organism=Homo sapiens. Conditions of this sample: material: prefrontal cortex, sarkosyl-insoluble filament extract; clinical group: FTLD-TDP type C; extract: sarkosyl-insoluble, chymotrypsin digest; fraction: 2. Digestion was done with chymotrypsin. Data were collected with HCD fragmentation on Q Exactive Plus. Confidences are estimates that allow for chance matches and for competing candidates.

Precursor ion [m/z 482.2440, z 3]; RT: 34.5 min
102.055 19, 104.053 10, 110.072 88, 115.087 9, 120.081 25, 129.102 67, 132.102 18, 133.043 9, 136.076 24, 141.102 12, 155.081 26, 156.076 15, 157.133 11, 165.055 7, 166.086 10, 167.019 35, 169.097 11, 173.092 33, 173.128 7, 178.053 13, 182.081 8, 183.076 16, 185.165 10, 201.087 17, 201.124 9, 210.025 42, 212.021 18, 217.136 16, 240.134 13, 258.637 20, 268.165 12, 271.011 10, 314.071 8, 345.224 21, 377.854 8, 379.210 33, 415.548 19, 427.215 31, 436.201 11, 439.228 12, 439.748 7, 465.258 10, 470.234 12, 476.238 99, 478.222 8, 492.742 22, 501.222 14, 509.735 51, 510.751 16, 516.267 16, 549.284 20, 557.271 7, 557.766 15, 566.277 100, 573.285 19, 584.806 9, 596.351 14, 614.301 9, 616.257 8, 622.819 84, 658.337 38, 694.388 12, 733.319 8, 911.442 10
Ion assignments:
566.277 → y9^2
476.238 → parent-18^3
110.072 → H immonium
622.819 → y10^2
509.735 → y8^2
658.337 → y11^2
173.092 → a2
379.210 → y3
120.081 → F immonium
258.637 → y4^2
102.055 → a1
573.285 → y5
415.548 → y10^3
201.087 → b2
183.076 → b2-18
516.267 → y4
557.766 → y9-17^2
501.222 → y8-17^2
439.228 → y11^3
694.388 → b6-18
166.086 → y1
911.442 → b8-18
133.043 → C(cam) immonium
614.301 → y10-17^2
377.854 → y9^3
733.319 → y6
557.271 → y9-18^2
Shortlist:
1. EAILREC(cam)GHGRF (fairly high)
Monoisotopic mass: 1443.7041 Da | Precursor error: +4.2 ppm | Bond coverage: 9 of 11 | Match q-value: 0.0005 | Protein: Synaptic vesicle glycoprotein 2A (SV2A, Q7L0J3) | Species: Homo sapiens